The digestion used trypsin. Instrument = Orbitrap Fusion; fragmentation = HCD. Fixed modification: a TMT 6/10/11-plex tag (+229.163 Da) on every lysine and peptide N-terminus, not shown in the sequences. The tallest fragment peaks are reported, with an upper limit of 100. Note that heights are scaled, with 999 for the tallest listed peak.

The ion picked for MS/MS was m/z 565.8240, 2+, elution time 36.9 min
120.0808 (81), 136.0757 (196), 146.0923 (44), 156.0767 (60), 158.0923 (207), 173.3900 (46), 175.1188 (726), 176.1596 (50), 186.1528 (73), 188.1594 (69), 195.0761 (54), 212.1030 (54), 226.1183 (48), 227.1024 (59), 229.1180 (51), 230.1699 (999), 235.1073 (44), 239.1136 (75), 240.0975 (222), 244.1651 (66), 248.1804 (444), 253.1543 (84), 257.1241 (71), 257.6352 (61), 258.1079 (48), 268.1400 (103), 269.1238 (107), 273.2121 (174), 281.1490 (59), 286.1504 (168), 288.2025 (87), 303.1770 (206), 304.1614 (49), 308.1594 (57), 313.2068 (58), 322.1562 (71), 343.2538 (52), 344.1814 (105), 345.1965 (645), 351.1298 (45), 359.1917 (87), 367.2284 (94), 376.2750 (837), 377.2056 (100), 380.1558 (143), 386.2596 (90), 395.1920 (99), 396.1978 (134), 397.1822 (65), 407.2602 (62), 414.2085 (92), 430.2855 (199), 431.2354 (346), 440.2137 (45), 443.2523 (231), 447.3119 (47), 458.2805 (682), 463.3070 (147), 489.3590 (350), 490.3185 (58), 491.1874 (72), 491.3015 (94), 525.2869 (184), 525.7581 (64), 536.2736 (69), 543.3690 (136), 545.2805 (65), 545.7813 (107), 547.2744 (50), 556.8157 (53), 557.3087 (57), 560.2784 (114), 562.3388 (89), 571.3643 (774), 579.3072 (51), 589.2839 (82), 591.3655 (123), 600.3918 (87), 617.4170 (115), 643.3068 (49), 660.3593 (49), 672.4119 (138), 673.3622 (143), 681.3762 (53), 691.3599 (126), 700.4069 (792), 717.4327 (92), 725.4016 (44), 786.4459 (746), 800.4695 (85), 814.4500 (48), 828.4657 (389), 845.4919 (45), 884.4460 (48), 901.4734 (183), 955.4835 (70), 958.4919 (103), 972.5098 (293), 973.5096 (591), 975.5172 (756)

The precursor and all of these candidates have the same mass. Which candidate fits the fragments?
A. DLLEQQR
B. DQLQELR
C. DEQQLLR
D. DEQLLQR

A, namely DLLEQQR.

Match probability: 0.99
Fragment assignments:
158.0923 y1-NH3
175.1188 y1
230.1699 cleaved tag
286.1504 y2-NH3
303.1770 y2
345.1965 b1
414.2085 y3-NH3
430.2855 a2
431.2354 y3
458.2805 b2
543.3690 a3
556.8157 p-H2O²⁺
557.3087 p-NH3²⁺
560.2784 y4
571.3643 b3
672.4119 a4
673.3622 y5
700.4069 b4
786.4459 y6
800.4695 a5
828.4657 b5